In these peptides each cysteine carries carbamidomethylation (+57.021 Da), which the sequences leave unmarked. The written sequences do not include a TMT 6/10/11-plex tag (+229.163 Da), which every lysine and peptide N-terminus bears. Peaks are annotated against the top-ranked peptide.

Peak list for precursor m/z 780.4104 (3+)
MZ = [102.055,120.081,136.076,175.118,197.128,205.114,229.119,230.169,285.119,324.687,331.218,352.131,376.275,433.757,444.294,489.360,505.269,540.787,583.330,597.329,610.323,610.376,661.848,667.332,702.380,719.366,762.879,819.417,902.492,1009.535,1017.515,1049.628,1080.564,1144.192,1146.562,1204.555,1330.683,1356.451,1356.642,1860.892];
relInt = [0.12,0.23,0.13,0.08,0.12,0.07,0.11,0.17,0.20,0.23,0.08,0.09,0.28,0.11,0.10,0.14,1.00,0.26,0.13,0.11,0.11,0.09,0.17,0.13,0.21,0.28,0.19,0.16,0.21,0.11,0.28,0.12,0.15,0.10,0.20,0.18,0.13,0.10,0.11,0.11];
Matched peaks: 175.12: y1; 444.29: y4; 702.38: y6; 902.49: y8; 1017.52: y9; 1146.56: y10; 1330.68: y12; 324.69: b3++; 1009.54: b6; 505.27: b6++; 1080.56: b7; 540.79: b7++; 597.33: b8++; 661.85: b9++; 719.37: b10++; 762.88: b11++; 819.42: b12++; 229.12: EV internal; 102.06: imm(E); 120.08: imm(F); 230.17: cleaved tag
First choice: FRDFVDALEDSLEEVAVR
Certainty: confident, 99%
Modified residues: only the fixed ones
Chemical formula: C101[13C]4H164N25[15N]O34
Theoretical neutral mass: 2338.2008 Da
Explained intensity: 65%
Bonds covered: 10 of 17
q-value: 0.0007
From protein: PBX homeobox interacting protein 1 (PBXIP1, A0ABI7YV30)
Protein positions: 696-713
Organism: Felis catus
Order not fixed by the main ion series: F1-D3, F4-D6, V15-V17

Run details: Derived from Felis catus. Recorded for this sample: material: kidney medulla. Protein cleavage by trypsin. The peptides were measured on Orbitrap Fusion Lumos.